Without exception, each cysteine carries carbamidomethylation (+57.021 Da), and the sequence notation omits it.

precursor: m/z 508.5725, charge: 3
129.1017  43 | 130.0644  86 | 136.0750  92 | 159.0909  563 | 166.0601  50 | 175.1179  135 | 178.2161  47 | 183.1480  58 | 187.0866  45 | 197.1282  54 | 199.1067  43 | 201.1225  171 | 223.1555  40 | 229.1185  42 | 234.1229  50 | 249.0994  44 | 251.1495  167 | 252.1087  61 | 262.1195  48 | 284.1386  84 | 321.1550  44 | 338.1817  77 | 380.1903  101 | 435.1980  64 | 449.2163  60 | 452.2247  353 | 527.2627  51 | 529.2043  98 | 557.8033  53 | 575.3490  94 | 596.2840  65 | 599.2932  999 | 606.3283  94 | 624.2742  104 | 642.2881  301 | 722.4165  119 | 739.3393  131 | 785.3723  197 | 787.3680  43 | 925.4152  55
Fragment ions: 175.1179 y1, 338.1817 y2, 452.2247 y3, 599.2932 y4, 785.3723 y5, 251.1495 b2, 380.1903 b3, 527.2627 b4, 642.2881 b5, 739.3393 b6, 925.4152 b7, 321.1550 y2-NH3, 435.1980 y3-NH3, 624.2742 b5-H2O, 223.1555 a2, 234.1229 int. FN-CO, 262.1195 int. FN, 284.1386 int. PW, 529.2043 int. HEFD, 136.0750 Imm-Y, 159.0909 Imm-W
What it could be:
1. IHEFDPWFNYR [almost certain, 99%]
Formula: C74H94N18O18 | Calculated mass: 1522.6993 Da | Precursor mass error: -2.4 ppm | Intensity explained: 75% | Backbone bonds with an ion: 9 of 10 | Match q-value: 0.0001 | Taxon: Homo sapiens | Measured neutral mass: 1522.696 Da | Residues whose order the peaks leave open: I1-H2

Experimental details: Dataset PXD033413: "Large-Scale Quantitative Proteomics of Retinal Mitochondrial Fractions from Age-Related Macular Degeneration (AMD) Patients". Material from Homo sapiens was analysed. The peptides result from digestion with trypsin. Spectra from Orbitrap Fusion Lumos.